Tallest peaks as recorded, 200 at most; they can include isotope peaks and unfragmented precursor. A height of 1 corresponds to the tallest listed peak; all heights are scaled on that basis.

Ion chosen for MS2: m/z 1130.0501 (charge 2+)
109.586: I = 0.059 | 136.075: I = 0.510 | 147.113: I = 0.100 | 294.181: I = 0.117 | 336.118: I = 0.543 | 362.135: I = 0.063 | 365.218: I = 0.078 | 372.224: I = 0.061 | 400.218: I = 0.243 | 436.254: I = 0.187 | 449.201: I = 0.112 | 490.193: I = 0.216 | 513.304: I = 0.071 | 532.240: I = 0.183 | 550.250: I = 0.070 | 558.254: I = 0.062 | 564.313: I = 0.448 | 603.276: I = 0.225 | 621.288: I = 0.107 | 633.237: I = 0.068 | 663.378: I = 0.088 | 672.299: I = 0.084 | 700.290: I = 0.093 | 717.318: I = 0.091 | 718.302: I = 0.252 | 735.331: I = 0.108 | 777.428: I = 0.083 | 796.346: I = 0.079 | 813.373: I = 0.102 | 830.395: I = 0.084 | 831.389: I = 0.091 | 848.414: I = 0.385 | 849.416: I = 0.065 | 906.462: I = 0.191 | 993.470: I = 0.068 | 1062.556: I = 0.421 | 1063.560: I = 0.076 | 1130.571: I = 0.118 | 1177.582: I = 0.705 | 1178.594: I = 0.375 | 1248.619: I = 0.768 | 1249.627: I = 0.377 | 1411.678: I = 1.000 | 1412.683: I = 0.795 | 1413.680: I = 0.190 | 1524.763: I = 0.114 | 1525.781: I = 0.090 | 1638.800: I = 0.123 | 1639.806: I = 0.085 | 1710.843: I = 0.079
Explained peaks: 147.113 is y1 +K; 294.181 is y2 +F; 365.218 is y3 +A; 436.254 is y4 +A; 564.313 is y5 +Q; 663.378 is y6 +V; 777.428 is y7 +N; 906.462 is y8 +E; 1062.556 is y10 +GV; 1177.582 is y11 +N[Deamidated]; 1248.619 is y12 +A; 1411.678 is y13 +Y; 1524.763 is y14 +I; 1638.800 is y15 +N; 336.118 is b3 +DGY; 449.201 is b4 +L; 550.250 is b5 +T; 621.288 is b6 +A; 735.331 is b7 +N; 848.414 is b8 +I; 532.240 is b5-H2O; 603.276 is b6-H2O; 717.318 is b7-H2O; 718.302 is b7-NH3; 830.395 is b8-H2O; 831.389 is b8-NH3; 993.470 is b9-H2O; 400.218 is int. LTAN; 136.075 is immonium Y; 849.416 is b8 13C; 1063.560 is y10 13C; 1178.594 is y11 13C; 1249.627 is y12 13C; 1412.683 is y13 13C; 1413.680 is y13 13C2; 1639.806 is y15 13C
Best candidate: DGYLTANIYAN[Deamidated]GVENVQAAFK - 99%
Mods: deamidation on N11
Formula: C101H151N25O34
Calculated monoisotopic mass: 2258.0855 Da
Precursor error: +0.1 ppm
Matched intensity: 88%
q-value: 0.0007

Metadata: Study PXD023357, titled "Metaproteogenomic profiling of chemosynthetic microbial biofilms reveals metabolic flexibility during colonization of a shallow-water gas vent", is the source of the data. Conditions of this sample: organism: microbial mat metagenome (Epsilon- and Gammaproteobacteria); material: filamentous microbial biofilm; setting: shallow-water marine gas vent, about 3 m depth; extract: total protein, Laemmli buffer and urea, in-gel trypsin digest; method: label-free nanoLC-MS/MS, C18, Q Exactive HF, data-dependent acquisition. Proteins were digested with trypsin.